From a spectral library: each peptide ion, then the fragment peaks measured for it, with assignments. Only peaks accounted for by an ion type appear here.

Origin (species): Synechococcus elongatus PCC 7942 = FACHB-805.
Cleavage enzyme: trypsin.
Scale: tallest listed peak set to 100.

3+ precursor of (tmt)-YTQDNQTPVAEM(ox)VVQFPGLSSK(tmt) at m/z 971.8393
pic 120.081 intensité 7 = imm. F
pic 136.076 intensité 7 = imm. Y
pic 155.082 intensité 8 = int. PG
pic 169.134 intensité 12 = int. PV-CO
pic 197.129 intensité 9 = int. PV
pic 219.116 intensité 6 = int. M(ox)V-CO
pic 228.134 intensité 6 = int. VQ
pic 230.170 intensité 42 = whole tag
pic 247.111 intensité 4 = int. M(ox)V
pic 259.075 intensité 5 = int. EM(ox)-H2O
pic 268.166 intensité 14 = int. PVA
pic 277.085 intensité 7 = int. EM(ox)
pic 330.112 intensité 5 = int. AEM(ox)-H2O
pic 346.179 intensité 4 = int. M(ox)VV
pic 348.122 intensité 14 = int. AEM(ox)
pic 376.276 intensité 14 = y(1)
pic 393.233 intensité 7 = b(1)
pic 397.208 intensité 15 = int. PVAE
pic 409.253 intensité 8 = y(6)^2+
pic 447.191 intensité 5 = int. VAEM(ox)
pic 463.308 intensité 18 = y(2)
pic 494.282 intensité 5 = b(2)
pic 544.244 intensité 11 = int. PVAEM(ox)
pic 550.340 intensité 27 = y(3)
pic 622.340 intensité 6 = b(3)
pic 643.313 intensité 5 = int. PVAEM(ox)V
pic 663.424 intensité 7 = y(4)
pic 720.445 intensité 12 = y(5)
pic 737.368 intensité 17 = b(4)
pic 799.487 intensité 5 = y(6)-H2O
pic 817.499 intensité 100 = y(6)
pic 851.410 intensité 11 = b(5)
pic 951.478 intensité 5 = a(6)
pic 964.567 intensité 22 = y(7)
pic 979.469 intensité 24 = b(6)
pic 1052.523 intensité 9 = a(7)
pic 1062.506 intensité 12 = b(7)-H2O
pic 1075.604 intensité 5 = y(8)-NH3
pic 1080.516 intensité 59 = b(7)
pic 1092.626 intensité 10 = y(8)
pic 1191.695 intensité 7 = y(9)
pic 1248.644 intensité 5 = a(9)
pic 1276.640 intensité 20 = b(9)
pic 1347.682 intensité 9 = b(10)
pic 1476.719 intensité 6 = b(11)
Probability: 99%

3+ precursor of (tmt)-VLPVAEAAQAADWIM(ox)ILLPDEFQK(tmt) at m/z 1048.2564
pic 120.081 intensité 5 = imm. F
pic 143.082 intensité 8 = int. AA
pic 159.092 intensité 96 = imm. W
pic 169.134 intensité 8 = int. PV-CO
pic 197.129 intensité 5 = int. PV
pic 200.103 intensité 21 = int. AQ
pic 201.087 intensité 18 = int. AE
pic 213.087 intensité 11 = int. PD
pic 230.171 intensité 58 = whole tag
pic 233.132 intensité 16 = int. IM(ox)-CO
pic 254.114 intensité 6 = int. AEA-H2O
pic 258.109 intensité 5 = int. AAD
pic 261.127 intensité 32 = int. IM(ox)
pic 271.140 intensité 20 = int. AAQ
pic 272.125 intensité 6 = int. AEA
pic 272.176 intensité 7 = int. WI-CO
pic 274.119 intensité 6 = int. DW-CO
pic 300.171 intensité 5 = int. WI
pic 301.244 intensité 10 = a(1)
pic 302.114 intensité 12 = int. DW
pic 310.213 intensité 7 = int. LPV
pic 329.239 intensité 32 = b(1)
pic 342.130 intensité 13 = int. PDE
pic 374.211 intensité 23 = int. IM(ox)I
pic 376.276 intensité 43 = y(1)
pic 386.167 intensité 13 = int. QAAD
pic 415.198 intensité 8 = int. DWI
pic 442.323 intensité 58 = b(2)
pic 447.207 intensité 10 = int. WIM(ox)
pic 487.307 intensité 4 = y(2)-NH3
pic 489.198 intensité 5 = int. PDEF
pic 504.335 intensité 26 = y(2)
pic 562.233 intensité 5 = int. DWIM(ox)
pic 638.444 intensité 36 = b(4)
pic 651.403 intensité 21 = y(3)
pic 709.481 intensité 31 = b(5)
pic 762.435 intensité 5 = y(4)-H2O
pic 780.446 intensité 24 = y(4)
pic 838.524 intensité 35 = b(6)
pic 895.473 intensité 7 = y(5)
pic 909.562 intensité 30 = b(7)
pic 980.599 intensité 31 = b(8)
pic 992.526 intensité 100 = y(6)
pic 1105.611 intensité 23 = y(7)
pic 1108.658 intensité 16 = b(9)
pic 1179.696 intensité 11 = b(10)
pic 1218.695 intensité 13 = y(8)
pic 1250.734 intensité 8 = b(11)
pic 1365.761 intensité 30 = b(12)
pic 1414.818 intensité 6 = y(10)-CH4SO
Probability: 90%